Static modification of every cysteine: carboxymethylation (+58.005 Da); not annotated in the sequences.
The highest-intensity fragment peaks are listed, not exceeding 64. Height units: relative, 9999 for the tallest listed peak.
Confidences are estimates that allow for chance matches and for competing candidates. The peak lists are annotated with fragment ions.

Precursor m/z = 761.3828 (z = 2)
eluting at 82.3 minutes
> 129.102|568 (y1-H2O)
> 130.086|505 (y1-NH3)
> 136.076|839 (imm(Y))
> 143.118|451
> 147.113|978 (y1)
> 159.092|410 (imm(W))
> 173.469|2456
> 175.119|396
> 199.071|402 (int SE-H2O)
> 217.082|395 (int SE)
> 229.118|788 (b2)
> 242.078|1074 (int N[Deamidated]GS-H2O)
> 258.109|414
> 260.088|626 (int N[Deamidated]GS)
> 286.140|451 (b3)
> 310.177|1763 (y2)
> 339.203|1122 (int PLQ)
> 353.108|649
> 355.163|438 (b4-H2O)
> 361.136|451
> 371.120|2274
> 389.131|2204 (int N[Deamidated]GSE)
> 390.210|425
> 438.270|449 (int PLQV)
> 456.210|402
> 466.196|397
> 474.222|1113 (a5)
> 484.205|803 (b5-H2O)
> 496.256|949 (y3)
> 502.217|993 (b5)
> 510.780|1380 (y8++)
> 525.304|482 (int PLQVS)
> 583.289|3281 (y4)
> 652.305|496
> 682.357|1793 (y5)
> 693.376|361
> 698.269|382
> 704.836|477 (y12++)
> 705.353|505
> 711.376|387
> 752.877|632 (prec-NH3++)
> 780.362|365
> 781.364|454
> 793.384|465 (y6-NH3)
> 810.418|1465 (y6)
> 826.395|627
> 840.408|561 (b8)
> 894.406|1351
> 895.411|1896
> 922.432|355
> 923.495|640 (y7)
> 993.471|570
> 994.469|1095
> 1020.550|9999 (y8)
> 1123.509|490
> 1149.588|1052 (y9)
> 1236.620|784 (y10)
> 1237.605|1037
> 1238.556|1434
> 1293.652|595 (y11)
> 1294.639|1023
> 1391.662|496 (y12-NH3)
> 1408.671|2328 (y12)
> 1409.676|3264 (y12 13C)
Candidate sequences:
#1 IN[Deamidated]GSEPLQVSWYK	99%
Modifications: deamidation on N2; Calculated monoisotopic mass: 1520.7511 Da; Backbone bonds with an ion: 12 of 12; Measured neutral mass: 1520.751 Da; Residues the ladder does not order: none

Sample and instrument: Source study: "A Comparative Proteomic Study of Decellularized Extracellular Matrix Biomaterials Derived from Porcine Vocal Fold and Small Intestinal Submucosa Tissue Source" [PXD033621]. The sample analysed here came from Sus scrofa. Experimental condition: material: vocal fold; treatment: decellularized. Protein cleavage by trypsin. MS instrument: Orbitrap Fusion.